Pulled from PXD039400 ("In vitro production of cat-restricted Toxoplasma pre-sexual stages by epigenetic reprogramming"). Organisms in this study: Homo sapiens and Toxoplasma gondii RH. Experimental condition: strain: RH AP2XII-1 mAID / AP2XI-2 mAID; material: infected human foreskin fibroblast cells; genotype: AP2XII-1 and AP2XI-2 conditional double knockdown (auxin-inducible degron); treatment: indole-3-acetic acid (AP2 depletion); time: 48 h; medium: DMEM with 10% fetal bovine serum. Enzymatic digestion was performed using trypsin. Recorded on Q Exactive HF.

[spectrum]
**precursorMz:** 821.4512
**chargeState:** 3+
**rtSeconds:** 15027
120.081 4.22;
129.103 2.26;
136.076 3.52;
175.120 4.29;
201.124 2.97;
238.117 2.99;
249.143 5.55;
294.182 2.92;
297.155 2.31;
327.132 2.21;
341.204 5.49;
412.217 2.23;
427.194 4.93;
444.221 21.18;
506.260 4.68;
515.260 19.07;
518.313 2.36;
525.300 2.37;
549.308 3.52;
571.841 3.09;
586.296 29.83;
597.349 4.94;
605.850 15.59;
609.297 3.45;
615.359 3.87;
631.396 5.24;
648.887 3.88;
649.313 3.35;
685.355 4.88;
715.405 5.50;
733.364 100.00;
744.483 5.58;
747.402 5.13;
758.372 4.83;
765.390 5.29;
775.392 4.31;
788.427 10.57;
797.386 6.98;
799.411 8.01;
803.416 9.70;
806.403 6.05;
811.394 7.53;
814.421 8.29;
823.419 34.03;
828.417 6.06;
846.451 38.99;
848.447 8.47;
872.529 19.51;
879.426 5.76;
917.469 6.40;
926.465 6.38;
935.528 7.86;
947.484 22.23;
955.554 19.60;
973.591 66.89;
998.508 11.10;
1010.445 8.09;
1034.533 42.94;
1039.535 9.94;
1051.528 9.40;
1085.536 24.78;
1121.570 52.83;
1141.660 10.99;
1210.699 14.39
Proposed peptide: LLGPHLLQTPASLSSTLFAAPGDR
Confidence: tentative, 50%
Other possibilities: LLGPHLLQTPASLSSTIFAAPGDR (tentative, 50%)
Neutral mass: 2461.332 Da
Matched peaks for the first candidate: y7 = 733.364, b9 = 973.591, y11 = 1121.570, y10 = 1034.533, y8 = 846.451, y6 = 586.296, y9 = 947.484, y4 = 444.221, b8 = 872.529, y5 = 515.260, b12-H2O²⁺ = 605.850, b12-H2O = 1210.699, b11 = 1141.660, b7 = 744.483, b6 = 631.396, y4-NH3 = 427.194, y1 = 175.120, Imm-F = 120.081, SL internal = 201.124, b5 = 518.313, AAPG internal = 297.155